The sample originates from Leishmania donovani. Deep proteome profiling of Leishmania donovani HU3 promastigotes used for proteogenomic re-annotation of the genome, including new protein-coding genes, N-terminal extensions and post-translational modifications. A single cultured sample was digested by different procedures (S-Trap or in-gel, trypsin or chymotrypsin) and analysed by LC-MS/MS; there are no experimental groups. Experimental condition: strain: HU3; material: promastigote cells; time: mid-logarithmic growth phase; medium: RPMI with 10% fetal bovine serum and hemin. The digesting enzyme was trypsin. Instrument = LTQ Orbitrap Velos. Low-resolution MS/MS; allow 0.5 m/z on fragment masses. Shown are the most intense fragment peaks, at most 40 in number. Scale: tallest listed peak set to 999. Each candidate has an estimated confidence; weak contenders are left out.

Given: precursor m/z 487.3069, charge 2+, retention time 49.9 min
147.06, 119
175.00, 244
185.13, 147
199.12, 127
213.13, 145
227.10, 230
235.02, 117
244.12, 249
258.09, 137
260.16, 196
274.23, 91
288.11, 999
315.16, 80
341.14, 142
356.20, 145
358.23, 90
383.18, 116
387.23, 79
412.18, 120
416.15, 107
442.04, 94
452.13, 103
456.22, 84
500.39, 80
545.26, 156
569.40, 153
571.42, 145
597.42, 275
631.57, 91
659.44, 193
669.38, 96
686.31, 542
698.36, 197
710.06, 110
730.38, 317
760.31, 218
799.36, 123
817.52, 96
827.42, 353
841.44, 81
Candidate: RMSVIVLR (highly likely)
Matched intensity: 35%; Precursor neutral mass: 972.599 Da
Fragment annotation:
147.06, 119 <?>
175.00, 244 <y(1)+>
185.13, 147 <?>
199.12, 127 <?>
213.13, 145 <?>
227.10, 230 <?>
235.02, 117 <?>
244.12, 249 <?>
258.09, 137 <?>
260.16, 196 <a(2)+>
274.23, 91 <?>
288.11, 999 <y(2)+>
315.16, 80 <?>
341.14, 142 <?>
356.20, 145 <?>
358.23, 90 <?>
383.18, 116 <?>
387.23, 79 <y(3)+>
412.18, 120 <?>
416.15, 107 <?>
442.04, 94 <?>
452.13, 103 <?>
456.22, 84 <b(4)-H2O+>
500.39, 80 <y(4)+>
545.26, 156 <?>
569.40, 153 <?>
571.42, 145 <?>
597.42, 275 <?>
631.57, 91 <?>
659.44, 193 <?>
669.38, 96 <y(6)-NH3+ or b(6)-NH3+>
686.31, 542 <y(6)+ or b(6)+>
698.36, 197 <?>
710.06, 110 <?>
730.38, 317 <?>
760.31, 218 <?>
799.36, 123 <b(7)+>
817.52, 96 <y(7)+>
827.42, 353 <?>
841.44, 81 <?>